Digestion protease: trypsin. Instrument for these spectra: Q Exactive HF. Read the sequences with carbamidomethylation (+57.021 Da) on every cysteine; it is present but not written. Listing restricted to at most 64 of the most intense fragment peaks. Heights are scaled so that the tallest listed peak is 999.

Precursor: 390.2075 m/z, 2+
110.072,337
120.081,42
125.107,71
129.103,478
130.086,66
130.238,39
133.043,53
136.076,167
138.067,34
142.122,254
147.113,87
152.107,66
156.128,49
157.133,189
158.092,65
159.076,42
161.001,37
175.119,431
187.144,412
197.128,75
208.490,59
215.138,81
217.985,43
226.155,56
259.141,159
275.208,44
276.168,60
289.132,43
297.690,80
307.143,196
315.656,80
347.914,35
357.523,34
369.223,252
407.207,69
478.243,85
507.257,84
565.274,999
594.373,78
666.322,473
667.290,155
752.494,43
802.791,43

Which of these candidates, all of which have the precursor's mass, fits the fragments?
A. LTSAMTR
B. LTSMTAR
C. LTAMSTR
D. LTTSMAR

Option A.

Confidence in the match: near certain
Fragment assignments:
y1-NH3	158.092
int. SA	159.076
y1	175.119
a2	187.144
b2-H2O	197.128
b2	215.138
y2-NH3	259.141
y2	276.168
y3	407.207
y4	478.243
y5	565.274
y6	666.322